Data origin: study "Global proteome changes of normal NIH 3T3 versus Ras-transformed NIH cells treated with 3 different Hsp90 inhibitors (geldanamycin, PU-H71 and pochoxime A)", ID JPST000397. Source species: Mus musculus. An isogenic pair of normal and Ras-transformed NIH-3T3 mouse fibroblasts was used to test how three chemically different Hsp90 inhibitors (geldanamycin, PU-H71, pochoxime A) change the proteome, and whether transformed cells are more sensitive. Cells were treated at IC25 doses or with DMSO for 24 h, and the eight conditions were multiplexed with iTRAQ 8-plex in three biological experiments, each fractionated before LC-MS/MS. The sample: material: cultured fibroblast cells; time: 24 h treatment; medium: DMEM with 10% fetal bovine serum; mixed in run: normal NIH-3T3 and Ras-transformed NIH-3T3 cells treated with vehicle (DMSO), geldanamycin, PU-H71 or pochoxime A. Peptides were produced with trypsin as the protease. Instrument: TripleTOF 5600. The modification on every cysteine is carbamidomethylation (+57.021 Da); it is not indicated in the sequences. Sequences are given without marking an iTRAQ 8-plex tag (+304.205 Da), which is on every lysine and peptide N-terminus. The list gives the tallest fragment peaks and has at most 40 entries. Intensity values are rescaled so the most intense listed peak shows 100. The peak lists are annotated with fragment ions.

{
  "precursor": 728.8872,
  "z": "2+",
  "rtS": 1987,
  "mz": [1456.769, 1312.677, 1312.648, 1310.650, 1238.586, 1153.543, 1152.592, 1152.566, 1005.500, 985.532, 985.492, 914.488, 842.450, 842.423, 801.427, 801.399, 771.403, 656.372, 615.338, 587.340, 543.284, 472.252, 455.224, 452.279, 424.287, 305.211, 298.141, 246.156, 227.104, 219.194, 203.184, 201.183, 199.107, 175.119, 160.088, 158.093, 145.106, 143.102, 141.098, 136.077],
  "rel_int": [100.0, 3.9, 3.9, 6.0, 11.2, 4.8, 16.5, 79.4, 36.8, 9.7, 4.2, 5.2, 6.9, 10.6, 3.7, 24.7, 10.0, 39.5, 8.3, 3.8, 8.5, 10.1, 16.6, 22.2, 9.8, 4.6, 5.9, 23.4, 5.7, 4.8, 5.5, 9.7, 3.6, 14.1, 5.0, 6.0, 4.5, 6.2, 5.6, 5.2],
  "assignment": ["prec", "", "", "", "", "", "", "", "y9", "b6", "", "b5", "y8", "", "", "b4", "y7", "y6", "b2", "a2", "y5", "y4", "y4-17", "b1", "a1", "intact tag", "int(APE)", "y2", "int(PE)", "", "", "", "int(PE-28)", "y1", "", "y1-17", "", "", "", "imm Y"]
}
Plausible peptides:
1. FYADLAPEAR	high
Calculated monoisotopic mass: 1455.7665 Da
Error: -4.6 ppm
Backbone bonds with an ion: 8 of 9
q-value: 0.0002
Protein: UDP-N-acetylhexosamine pyrophosphorylase-like protein 1 (Uap1l1, Q3TW96)
Precursor neutral mass: 1455.760 Da